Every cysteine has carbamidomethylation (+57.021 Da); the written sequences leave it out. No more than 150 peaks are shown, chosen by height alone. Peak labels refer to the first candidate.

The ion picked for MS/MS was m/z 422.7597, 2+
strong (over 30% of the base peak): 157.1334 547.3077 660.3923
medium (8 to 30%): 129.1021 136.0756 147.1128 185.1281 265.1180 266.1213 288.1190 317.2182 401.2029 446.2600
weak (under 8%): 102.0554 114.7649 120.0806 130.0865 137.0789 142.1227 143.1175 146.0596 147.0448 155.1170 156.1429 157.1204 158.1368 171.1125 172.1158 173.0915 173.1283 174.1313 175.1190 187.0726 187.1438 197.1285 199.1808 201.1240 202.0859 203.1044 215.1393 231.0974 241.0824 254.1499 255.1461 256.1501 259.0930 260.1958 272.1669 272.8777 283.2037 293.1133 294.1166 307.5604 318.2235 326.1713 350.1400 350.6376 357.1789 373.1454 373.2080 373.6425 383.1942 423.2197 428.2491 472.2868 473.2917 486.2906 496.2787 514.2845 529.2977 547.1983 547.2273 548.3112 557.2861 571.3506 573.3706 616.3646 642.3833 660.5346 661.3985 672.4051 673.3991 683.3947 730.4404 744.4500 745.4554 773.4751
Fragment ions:
147.1128 y1+ +K
260.1958 y2+ +L
317.2182 y3+ +G
446.2600 y4+ +E
547.3077 y5+ +T
660.3923 y6+ +I
773.4751 y7+ +I
185.1281 b2+ +AI
129.1021 y1-H2O+
130.0865 y1-NH3+
428.2491 y4-H2O+
529.2977 y5-H2O+
642.3833 y6-H2O+
157.1334 a2+
143.1175 internal-GL-CO
171.1125 internal-GL
187.0726 internal-EG
187.1438 internal-IT-CO
197.1285 internal-IT-H2O
203.1044 internal-TE-CO
215.1393 internal-IT
231.0974 internal-TE
288.1190 internal-TEG
401.2029 internal-ITEG
102.0554 imm. E
158.1368 a2+ M+1
172.1158 internal-GL M+1
318.2235 y3+ M+1
548.3112 y5+ M+1
661.3985 y6+ M+1
Best candidate: AIITEGLK
Confidence: 0.99
Mods: none
Matched intensity: 68%
Bonds covered: 7 of 7
Measured neutral mass: 843.505 Da
Specificity: one end was not made by the enzyme
Residues the ladder does not order: none

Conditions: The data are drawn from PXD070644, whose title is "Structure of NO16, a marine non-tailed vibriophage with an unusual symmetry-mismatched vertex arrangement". The study's record names Vibrio anguillarum and Elsinorevirus NO16. Sample conditions: material: SDS-PAGE gel band (60 kDa) of purified phage preparation; extract: in-gel trypsin digestion. The peptides result from digestion with trypsin. The measurements used Orbitrap Exploris 240 as the mass spectrometer and HCD for fragmentation.